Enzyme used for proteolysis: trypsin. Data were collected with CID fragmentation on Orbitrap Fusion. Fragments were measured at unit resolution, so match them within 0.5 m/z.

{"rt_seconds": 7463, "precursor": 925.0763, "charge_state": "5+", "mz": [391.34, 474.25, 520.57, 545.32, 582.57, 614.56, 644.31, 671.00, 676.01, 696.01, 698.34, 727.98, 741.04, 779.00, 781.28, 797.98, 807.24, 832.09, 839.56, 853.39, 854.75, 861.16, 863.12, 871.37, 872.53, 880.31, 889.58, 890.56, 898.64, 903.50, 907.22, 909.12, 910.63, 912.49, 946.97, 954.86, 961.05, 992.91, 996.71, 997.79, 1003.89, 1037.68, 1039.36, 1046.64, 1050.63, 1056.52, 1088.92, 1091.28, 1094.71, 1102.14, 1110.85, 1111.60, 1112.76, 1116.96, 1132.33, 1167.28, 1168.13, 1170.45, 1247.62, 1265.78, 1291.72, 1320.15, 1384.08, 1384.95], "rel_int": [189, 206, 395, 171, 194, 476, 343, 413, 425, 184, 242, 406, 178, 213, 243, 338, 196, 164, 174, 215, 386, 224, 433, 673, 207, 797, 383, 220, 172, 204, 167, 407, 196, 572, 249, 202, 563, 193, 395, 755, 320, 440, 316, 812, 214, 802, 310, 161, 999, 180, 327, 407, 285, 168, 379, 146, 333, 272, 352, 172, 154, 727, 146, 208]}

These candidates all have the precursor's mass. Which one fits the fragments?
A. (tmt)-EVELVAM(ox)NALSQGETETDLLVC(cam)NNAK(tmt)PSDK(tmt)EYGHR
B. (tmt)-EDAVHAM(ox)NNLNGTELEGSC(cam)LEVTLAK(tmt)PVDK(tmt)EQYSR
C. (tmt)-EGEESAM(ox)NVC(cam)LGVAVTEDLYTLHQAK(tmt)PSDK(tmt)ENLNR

Answer: B, (tmt)-EDAVHAM(ox)NNLNGTELEGSC(cam)LEVTLAK(tmt)PVDK(tmt)EQYSR. A count of matched b and y ions gives 2 for A, 39 for B and 4 for C.

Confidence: 0.99
Explained peaks: 1094.71 y25+++ | 1046.64 y14++ | 880.31 y19+++ | 1320.15 y19++ | 871.37 b14++ | 961.05 y21+++ | 614.56 b9++ | 1037.68 y23+++ | 676.01 y9++ | 671.00 b10++ | 727.98 b11++ | 520.57 y6++ | 1132.33 y26+++ | 1247.62 y17++ | 644.31 b4+ | 1003.89 y22+++ | 1039.36 y6+ | 1170.45 y27+++ | 781.28 b5+ | 861.16 y18+++ | 474.25 b2+ | 807.24 b13++ | 391.34 b5++ | 1265.78 b21++ | 545.32 b3+ | 1091.28 b26+++